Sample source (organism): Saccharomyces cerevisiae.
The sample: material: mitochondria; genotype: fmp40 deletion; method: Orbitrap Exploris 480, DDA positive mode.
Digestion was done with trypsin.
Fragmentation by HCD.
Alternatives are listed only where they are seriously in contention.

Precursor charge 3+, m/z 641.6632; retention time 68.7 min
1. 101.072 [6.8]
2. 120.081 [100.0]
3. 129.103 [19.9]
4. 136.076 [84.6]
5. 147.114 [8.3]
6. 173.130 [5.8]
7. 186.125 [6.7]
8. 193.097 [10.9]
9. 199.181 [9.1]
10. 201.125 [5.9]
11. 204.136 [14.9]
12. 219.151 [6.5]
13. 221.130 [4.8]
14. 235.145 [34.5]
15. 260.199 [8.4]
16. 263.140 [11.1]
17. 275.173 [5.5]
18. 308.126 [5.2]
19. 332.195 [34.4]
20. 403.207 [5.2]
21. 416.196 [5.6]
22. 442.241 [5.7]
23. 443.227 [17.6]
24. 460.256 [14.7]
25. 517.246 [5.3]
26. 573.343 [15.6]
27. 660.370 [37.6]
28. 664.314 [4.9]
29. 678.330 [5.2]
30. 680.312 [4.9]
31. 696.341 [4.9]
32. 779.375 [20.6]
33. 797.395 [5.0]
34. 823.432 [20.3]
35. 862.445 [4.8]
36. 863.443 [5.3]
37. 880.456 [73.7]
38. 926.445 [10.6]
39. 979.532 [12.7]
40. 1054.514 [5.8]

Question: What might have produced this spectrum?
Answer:
1. VYTGFGATFVGYSLQGAGK: 0.99

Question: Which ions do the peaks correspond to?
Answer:
101.07	immonium Q
120.08	immonium F
129.10	y1-H2O
136.08	immonium Y
147.11	y1
173.13	internal SL-CO
186.13	y2-H2O
201.13	internal SL
204.14	y2
235.15	a2
263.14	b2
275.17	y3
308.13	internal GYS
332.20	y4
403.21	y8-H2O++
443.23	y5-NH3
460.26	y5
573.34	y6
660.37	y7
678.33	b7-H2O
696.34	b7
779.38	b8-H2O
797.40	b8
823.43	y8
862.45	y9-H2O
863.44	y9-NH3
880.46	y9
926.45	b9-H2O
979.53	y10

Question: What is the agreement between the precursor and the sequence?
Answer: The theoretical value, m/z 641.6597, yields a relative error of +5.4 ppm.

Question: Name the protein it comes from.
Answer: Mitochondrial phosphate carrier protein 2 (PIC2, P40035), residues 72 to 90.

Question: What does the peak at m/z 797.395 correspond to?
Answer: What appears at m/z 797.395 is b8, namely the first 8 residues (VYTGFGAT), charge 1+.

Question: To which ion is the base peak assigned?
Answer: m/z 120.081 is due to immonium F, that is, the immonium ion of phenylalanine.